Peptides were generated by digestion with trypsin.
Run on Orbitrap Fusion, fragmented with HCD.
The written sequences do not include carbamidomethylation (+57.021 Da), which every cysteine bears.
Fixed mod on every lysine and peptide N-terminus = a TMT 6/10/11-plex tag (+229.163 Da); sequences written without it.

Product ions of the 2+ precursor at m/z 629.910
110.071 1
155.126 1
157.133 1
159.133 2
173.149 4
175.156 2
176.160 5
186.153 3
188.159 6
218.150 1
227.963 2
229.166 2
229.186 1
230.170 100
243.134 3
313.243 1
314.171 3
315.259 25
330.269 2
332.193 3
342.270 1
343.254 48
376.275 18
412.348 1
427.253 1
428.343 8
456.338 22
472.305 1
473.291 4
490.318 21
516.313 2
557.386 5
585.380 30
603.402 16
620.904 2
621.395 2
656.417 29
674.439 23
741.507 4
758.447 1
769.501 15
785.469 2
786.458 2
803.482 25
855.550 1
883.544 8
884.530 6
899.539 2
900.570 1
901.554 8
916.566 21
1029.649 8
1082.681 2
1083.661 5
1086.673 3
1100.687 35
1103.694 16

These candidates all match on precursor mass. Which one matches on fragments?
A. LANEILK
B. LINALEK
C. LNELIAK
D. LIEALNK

Final answer: D, LIEALNK. A count of matched b and y ions gives 4 for A, 6 for B, 4 for C and 12 for D.

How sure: high
Fragment ions:
  230.170 intact tag
  243.134 int. IE
  314.171 int. IEA
  315.259 a1+
  343.254 b1+
  376.275 y1+
  427.253 int. IEAL
  428.343 a2+
  456.338 b2+
  472.305 y2-H2O+
  473.291 y2-NH3+
  490.318 y2+
  557.386 a3+
  585.380 b3+
  603.402 y3+
  620.904 precursor-H2O++
  621.395 precursor-NH3++
  656.417 b4+
  674.439 y4+
  741.507 a5+
  769.501 b5+
  785.469 y5-H2O+
  786.458 y5-NH3+
  803.482 y5+
  855.550 a6+
  883.544 b6+
  899.539 y6-NH3+
  916.566 y6+